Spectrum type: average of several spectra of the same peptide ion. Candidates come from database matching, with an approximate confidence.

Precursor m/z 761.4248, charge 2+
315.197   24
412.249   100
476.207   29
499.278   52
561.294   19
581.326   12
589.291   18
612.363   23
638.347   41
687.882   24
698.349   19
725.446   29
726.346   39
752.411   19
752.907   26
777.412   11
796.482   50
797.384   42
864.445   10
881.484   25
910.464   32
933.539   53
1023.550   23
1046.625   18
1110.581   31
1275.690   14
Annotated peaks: 315.197: y3 +PAK | 412.249: y4 +P | 499.278: y5 +S | 612.363: y6 +I | 725.446: y7 +L | 796.482: y8 +A | 933.539: y9 +H | 1046.625: y10 +L | 581.326: y11++ +D | 1275.690: y12 +N | 638.347: y12++ | 687.882: y13++ +V | 476.207: b4 | 589.291: b5 +L | 726.346: b6 +H | 797.384: b7 +A | 910.464: b8 +L | 1023.550: b9 +I | 1110.581: b10 +S | 561.294: a5 | 698.349: a6 | 752.411: prec-H2O++ | 752.907: prec-NH3++
Potential peptides:
1. FVNDLHALISPPAK, near certain, 99%
Monoisotopic mass: 1520.8351 Da
Explained intensity: 94%
Cleavages seen: 11 of 13
Stretches of unproven order: P12-K14

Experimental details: The sample material stems from Zea mays. Fragmented by CID.